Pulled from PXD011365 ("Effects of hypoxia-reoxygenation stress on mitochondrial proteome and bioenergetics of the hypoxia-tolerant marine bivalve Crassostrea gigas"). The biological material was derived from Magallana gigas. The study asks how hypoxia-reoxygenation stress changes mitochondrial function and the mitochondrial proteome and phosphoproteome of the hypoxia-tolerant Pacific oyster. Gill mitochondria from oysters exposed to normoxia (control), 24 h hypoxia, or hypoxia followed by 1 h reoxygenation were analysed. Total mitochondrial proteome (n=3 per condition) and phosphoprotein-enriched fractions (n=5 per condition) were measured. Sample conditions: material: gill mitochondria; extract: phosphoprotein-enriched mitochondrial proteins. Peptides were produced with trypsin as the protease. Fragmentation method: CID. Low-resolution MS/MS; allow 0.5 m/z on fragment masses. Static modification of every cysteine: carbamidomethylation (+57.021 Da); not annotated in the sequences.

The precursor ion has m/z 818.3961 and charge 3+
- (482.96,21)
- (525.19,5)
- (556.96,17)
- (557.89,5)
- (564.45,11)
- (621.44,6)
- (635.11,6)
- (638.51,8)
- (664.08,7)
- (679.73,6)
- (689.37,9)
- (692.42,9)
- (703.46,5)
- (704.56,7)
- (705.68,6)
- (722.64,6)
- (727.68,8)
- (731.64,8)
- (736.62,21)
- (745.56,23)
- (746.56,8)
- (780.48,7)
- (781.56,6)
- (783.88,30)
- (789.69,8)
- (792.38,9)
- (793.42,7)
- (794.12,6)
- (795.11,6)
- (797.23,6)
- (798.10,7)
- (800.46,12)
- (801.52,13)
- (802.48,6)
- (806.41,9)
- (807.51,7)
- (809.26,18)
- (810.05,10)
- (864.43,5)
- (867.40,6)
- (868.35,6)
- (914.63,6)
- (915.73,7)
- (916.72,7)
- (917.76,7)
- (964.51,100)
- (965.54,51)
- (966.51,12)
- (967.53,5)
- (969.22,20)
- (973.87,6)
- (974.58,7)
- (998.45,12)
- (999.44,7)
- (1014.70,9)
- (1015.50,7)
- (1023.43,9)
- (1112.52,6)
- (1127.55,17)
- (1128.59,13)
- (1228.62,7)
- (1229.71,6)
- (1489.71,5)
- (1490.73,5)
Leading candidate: YKDTLACLM(+15.99)ITYPSTNGVFDK
Confidence: 0.99
Alternative assignments: -
Modifications: oxidation on M9
Molecular formula: C109H169N25O35S2
Precursor mass error: +0.4 ppm
Backbone bonds with an ion: 10 of 20
Observed mass: 2452.166 Da
Peak annotations:
mz,ion
482.96,y9++
556.96,b9++
564.45,y10++
621.44,b5
664.08,b11++
692.42,b6
736.62,b12-H2O++ or y13-NH3++
745.56,b12++
780.48,y7
792.38,y14-H2O++
794.12,b13++
801.52,y14++
867.40,y8
964.51,y9
1023.43,b18++
1112.52,b9
1127.55,y10
1128.59,y10 isotope
1228.62,y11
1229.71,y11 isotope
1489.71,b12
1490.73,b12 isotope